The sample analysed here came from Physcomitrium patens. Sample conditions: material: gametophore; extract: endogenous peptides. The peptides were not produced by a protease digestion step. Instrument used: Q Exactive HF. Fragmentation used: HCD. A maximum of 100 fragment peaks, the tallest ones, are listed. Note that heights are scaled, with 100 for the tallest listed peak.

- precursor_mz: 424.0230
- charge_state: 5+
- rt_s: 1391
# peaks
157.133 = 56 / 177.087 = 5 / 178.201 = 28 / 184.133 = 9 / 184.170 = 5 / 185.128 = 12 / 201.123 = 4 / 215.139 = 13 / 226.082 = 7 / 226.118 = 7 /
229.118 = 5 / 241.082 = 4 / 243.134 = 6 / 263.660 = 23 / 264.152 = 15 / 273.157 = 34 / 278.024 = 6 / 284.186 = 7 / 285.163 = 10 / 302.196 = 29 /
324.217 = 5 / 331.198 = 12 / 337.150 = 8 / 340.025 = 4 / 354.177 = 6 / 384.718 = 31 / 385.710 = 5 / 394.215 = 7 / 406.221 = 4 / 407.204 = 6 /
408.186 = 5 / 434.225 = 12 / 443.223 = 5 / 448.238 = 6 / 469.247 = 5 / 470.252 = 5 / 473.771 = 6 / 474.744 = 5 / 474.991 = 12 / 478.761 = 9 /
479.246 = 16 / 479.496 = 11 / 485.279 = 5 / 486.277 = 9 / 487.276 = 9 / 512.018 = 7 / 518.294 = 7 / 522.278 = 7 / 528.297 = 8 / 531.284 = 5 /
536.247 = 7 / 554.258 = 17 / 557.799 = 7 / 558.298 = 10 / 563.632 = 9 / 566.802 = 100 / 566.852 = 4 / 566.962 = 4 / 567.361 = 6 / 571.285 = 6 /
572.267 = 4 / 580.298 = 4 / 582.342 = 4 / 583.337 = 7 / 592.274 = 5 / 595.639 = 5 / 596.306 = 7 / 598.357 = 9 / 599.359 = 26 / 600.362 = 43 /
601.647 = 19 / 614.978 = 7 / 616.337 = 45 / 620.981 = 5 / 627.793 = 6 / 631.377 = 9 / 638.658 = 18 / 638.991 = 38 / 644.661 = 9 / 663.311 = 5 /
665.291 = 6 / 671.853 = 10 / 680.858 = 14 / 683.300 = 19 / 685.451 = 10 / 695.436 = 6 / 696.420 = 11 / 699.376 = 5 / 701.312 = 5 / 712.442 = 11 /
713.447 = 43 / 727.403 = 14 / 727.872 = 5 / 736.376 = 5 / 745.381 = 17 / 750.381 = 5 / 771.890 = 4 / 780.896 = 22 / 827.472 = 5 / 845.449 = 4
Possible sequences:
1) ALENKAEEVGEREVKKESA - almost certain
Calculated monoisotopic mass: 2115.0808 Da; Error: -1.0 ppm; Explained intensity: 32%; Cleavages seen: 13 of 18; Source protein: Uncharacterized protein (LOC112287449, A9RWJ6); Location: 159-177; Protein's organism: Physcomitrium patens; Precursor neutral mass: 2115.079 Da; Order not shown by the fragments: A1-L2, G10-E11, V14-K15, K16-E17, S18-A19
Annotated peaks:
566.802  y10++
157.133  a2
616.337  y11++
780.896  y14++
601.647  y16+++
745.381  y13++
264.152  y7+++
680.858  y12++
434.225  y4
331.198  y6++
185.128  b2
671.853  y12-H2O++
644.661  y17+++
563.632  y15+++
557.799  y10-H2O++
473.771  y8++
177.087  y2
443.223  b8++
736.376  y13-H2O++
771.890  y14-H2O++